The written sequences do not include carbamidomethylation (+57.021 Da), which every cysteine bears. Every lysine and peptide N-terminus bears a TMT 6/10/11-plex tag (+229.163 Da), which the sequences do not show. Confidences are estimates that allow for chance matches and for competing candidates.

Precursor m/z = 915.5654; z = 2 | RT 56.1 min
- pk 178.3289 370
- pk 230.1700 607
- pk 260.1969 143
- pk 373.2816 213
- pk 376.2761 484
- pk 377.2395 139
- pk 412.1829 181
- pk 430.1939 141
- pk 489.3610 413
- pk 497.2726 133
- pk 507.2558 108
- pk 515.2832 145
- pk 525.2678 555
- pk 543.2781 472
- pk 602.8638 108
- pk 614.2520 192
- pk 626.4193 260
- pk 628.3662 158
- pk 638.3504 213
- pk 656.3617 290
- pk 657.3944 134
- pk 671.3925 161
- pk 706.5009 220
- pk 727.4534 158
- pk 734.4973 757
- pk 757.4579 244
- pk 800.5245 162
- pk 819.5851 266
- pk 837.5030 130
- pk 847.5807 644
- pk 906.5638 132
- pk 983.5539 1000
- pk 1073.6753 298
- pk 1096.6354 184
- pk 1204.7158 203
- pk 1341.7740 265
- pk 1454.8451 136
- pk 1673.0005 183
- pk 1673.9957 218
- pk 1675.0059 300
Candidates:
#1 FKIPEMHLK	very strong, 99%
Modified residues: only the fixed ones
Calculated monoisotopic mass: 1829.1206 Da
Precursor error: -2.4 ppm
Intensity explained: 59%
Species: Homo sapiens
Fragment assignments: 376.2761: y1, 489.3610: y2, 626.4193: y3, 757.4579: y4, 983.5539: y6, 1096.6354: y7, 727.4534: y8²⁺, 377.2395: b1, 734.4973: b2, 847.5807: b3, 1073.6753: b5, 1204.7158: b6, 602.8638: b6²⁺, 1341.7740: b7, 671.3925: b7²⁺, 706.5009: a2, 819.5851: a3, 906.5638: precursor-H2O²⁺, 230.1700: intact tag

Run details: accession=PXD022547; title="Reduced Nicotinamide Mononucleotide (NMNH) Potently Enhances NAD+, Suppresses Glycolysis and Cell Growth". Organism(s): Homo sapiens. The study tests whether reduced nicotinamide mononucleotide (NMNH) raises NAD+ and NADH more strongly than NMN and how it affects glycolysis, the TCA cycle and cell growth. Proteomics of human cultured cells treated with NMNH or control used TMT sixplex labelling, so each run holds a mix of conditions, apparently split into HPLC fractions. The sample: material: cultured cells. Digestion enzyme: trypsin. Tandem mass spectra were obtained on Orbitrap Fusion Lumos by means of HCD fragmentation.